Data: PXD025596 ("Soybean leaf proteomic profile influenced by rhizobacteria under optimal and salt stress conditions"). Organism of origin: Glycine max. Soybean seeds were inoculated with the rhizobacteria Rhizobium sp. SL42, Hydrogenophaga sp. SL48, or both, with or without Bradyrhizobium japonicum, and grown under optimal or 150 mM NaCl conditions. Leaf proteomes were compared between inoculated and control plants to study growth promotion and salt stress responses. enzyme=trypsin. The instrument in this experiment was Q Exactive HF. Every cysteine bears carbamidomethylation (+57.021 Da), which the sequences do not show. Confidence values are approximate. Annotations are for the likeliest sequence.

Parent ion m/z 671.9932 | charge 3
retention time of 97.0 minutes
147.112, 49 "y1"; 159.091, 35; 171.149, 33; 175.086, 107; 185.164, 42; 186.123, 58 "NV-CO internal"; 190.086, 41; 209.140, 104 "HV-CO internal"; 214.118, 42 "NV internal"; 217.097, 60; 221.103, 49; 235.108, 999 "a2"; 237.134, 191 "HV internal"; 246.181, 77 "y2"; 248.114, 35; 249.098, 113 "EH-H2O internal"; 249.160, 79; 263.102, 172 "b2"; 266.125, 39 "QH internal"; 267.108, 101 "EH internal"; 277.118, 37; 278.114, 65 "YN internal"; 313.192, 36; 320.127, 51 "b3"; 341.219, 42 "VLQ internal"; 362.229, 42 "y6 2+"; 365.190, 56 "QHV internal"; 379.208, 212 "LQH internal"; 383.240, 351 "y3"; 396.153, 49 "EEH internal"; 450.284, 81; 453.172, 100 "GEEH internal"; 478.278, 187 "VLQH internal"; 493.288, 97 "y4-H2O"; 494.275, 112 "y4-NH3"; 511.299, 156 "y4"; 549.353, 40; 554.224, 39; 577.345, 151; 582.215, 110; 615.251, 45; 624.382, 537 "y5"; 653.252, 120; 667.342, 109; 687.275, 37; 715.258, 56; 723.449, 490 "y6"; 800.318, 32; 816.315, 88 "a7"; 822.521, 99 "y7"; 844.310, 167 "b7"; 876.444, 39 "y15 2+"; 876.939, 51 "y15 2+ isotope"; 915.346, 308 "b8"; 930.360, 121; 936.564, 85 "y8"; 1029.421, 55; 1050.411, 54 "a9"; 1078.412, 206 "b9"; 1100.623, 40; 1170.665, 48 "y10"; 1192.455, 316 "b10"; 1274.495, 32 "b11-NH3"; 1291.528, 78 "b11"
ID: DFGEEHEAYNVVLQHVK
Assignment confidence: confident, 99%
Alternative assignments: -
Modified residues: none
Formula: C90H132N24O29
Calculated monoisotopic mass: 2012.9592 Da
Share of listed intensity explained: 79%
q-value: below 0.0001